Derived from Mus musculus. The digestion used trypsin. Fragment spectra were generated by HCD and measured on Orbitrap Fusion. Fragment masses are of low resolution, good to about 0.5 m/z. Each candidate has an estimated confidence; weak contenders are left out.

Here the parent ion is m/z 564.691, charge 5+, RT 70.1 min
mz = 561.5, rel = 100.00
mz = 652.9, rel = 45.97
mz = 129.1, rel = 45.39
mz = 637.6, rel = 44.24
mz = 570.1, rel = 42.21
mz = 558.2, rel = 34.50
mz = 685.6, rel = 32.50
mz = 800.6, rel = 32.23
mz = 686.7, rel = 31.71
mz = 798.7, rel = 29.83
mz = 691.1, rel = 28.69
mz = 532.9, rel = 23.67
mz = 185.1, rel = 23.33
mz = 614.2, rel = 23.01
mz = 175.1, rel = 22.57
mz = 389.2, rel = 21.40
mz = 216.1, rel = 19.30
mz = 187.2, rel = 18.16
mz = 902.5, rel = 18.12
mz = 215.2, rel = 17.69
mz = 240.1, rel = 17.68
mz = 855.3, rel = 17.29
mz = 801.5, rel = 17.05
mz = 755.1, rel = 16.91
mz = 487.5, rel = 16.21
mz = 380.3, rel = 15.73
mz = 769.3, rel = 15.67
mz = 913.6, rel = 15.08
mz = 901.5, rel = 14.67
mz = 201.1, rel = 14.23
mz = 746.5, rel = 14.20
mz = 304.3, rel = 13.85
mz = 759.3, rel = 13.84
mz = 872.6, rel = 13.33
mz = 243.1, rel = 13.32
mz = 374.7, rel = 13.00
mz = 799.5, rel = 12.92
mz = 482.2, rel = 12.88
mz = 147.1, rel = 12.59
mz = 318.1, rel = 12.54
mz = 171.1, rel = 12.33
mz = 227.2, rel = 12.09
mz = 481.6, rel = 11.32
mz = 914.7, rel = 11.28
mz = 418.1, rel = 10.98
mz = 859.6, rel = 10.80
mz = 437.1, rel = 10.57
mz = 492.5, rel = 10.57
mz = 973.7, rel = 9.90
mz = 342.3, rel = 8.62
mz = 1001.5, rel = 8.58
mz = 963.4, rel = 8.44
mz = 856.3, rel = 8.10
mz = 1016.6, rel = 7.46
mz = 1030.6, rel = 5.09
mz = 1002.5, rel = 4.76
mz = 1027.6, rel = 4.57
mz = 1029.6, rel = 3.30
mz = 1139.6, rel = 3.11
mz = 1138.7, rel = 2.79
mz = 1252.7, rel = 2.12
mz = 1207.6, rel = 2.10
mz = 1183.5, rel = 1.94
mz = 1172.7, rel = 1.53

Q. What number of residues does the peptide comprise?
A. Number of residues: 23.

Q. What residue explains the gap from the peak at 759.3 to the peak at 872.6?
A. The gap amounts to 113.3; the matching residue is leucine or isoleucine (L/I) at residue mass 113.1.

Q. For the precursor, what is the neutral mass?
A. With 1.00728 as the proton mass, (m/z − 1.00728) × 5 = 2818.419 Da.

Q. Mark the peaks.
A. 175.1 is y1; 389.2 is y3; 759.3 is y6; 380.3 is y6^2; 872.6 is y7; 1001.5 is y8; 1138.7 is y9; 570.1 is y9^2; 691.1 is y11^2; 755.1 is y12^2; 798.7 is y13^2; 532.9 is y13^3; 1027.6 is y17^2; 685.6 is y17^3; 129.1 is b2^2; 240.1 is b2-NH3; 963.4 is b8-NH3; 614.2 is y15^3 or y5-NH3; 855.3 is y14^2 or y21^3; 1002.5 is y8 M+1

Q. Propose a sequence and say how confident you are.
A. {"QQQMHIVDMLSKEIHELQNKVDR": "almost certain, 99%"}

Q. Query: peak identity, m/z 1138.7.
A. For m/z 1138.7, the assignment is y9: the last 9 residues (HELQNKVDR), charge 1+.

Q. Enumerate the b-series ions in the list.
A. b2.